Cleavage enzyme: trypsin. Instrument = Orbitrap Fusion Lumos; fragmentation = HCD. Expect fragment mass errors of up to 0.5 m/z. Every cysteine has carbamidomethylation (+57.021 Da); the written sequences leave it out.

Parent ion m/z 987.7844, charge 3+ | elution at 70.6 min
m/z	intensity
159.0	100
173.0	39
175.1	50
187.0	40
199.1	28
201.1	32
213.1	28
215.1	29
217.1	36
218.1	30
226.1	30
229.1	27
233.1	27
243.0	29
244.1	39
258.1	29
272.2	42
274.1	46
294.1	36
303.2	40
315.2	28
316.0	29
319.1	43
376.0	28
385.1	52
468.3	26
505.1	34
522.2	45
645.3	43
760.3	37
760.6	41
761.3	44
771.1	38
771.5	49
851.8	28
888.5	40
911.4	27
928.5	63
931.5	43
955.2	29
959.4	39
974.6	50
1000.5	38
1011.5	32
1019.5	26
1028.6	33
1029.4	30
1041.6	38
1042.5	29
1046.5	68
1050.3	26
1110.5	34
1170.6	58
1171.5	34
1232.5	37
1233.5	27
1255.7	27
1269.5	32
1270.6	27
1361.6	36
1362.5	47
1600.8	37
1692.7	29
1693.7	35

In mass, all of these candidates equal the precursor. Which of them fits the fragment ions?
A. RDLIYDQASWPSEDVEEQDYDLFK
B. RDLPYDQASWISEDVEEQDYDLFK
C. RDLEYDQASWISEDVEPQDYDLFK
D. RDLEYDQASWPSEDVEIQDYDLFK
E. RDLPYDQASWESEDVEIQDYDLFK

E

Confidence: firm, 99%
Peak assignments:
y2+: 294.1
y4+: 522.2
y7+: 928.5
y8+: 1041.6
y9+: 1170.6
y10+: 1269.5
y13+: 1600.8
b2+: 272.2
b3+: 385.1
b5+: 645.3
b6+: 760.3
b7+: 888.5
b8+: 959.4
b9+: 1046.5
b10+: 1232.5
b11+: 1361.6
b14+: 1692.7
y7-NH3+: 911.4
a2+: 244.1
imm W: 159.0
y8+ iso1: 1042.5
y9+ iso1: 1171.5
b10+ iso1: 1233.5
y10+ iso1: 1270.6
b14+ iso1: 1693.7